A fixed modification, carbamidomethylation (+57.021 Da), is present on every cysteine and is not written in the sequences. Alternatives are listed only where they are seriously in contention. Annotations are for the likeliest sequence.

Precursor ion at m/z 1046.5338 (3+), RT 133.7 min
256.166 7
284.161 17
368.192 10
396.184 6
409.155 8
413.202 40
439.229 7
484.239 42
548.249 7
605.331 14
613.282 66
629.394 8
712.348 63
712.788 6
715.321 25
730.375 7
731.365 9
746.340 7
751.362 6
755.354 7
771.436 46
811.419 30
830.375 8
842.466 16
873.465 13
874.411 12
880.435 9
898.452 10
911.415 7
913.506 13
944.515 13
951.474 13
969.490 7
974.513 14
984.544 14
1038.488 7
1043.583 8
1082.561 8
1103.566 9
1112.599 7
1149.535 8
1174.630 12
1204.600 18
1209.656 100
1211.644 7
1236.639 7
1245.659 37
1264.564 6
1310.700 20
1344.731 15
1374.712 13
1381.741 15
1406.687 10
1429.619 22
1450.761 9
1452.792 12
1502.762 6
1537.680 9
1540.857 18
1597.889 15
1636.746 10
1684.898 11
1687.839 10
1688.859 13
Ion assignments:
mz,ion
771.436,y7
842.466,y8 +A
913.506,y9 +A
984.544,y10 +A
1112.599,y12 +GA
1209.656,y13 +P
605.331,y13++
1310.700,y14 +T
1381.741,y15 +A
1452.792,y16 +A
284.161,b3 +(ac)-AVA
413.202,b4 +E
484.239,b5 +A
613.282,b6 +E
712.348,b7 +V
811.419,b8 +V
898.452,b9 +S
969.490,b10 +A
1082.561,b11 +L
880.435,b9-H2O
951.474,b10-H2O
1236.639,b13-H2O
256.166,a3
368.192,int AAPQ
439.229,int PGAAAA
Candidate: (ac)-AVAEAEVVSALTADSAGTAATPGAAAAPQAQLSK, 99%
Chemical formula: C133H221N37O50
Matched intensity: 57%
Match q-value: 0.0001
Another precursor seems to contribute: YMNSGPVVAMVWEGLNVVK [z=2] - b3 409.155, y6 629.394, y8 944.515, y9 1043.583, b11 1149.535, y10 1174.630, y11 1245.659, y12 1344.731, y14 1540.857, y16 1684.898

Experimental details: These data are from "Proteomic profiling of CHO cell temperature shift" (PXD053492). Sample source (organism): Cricetulus griseus. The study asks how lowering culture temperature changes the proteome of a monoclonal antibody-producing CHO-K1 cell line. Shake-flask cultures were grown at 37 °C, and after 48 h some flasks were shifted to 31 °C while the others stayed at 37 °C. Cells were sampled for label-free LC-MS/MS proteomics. Protein cleavage by trypsin. The peptide ions were fragmented by HCD; the mass spectrometer was Orbitrap Eclipse.